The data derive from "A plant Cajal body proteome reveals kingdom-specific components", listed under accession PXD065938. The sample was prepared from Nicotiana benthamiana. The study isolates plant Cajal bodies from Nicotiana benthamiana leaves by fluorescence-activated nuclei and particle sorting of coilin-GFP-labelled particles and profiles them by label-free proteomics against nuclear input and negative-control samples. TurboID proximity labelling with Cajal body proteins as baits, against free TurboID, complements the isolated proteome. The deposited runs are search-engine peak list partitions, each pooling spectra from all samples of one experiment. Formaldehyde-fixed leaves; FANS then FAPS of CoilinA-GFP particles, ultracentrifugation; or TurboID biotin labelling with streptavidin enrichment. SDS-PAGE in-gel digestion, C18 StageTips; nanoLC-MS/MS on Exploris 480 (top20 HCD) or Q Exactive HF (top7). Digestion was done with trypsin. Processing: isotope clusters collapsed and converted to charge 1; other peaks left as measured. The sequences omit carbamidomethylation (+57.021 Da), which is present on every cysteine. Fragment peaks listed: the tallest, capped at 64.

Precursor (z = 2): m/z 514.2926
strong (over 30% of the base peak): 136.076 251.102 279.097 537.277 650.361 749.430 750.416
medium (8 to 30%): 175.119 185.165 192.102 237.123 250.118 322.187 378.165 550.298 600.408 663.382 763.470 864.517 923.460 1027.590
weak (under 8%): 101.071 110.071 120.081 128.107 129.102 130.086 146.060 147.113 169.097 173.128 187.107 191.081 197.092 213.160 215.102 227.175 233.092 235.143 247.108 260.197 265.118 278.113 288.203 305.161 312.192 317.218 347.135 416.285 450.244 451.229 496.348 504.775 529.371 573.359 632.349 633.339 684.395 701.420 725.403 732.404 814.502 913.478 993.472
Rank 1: YTYALVGIK (99%)
Chemical formula: C50H78N10O13
Matched intensity: 18%
Bond coverage: 8 of 8
Order not fixed by the main ion series: none
Assigned peaks: y1 = 147.113, y2 = 260.197, y3 = 317.218, y4 = 416.285, y5 = 529.371, y6 = 600.408, y7 = 763.470, y8 = 864.517, b2 = 265.118, y1-H2O = 129.102, y1-NH3 = 130.086, b2-H2O = 247.108, a2 = 237.123, Y immonium = 136.076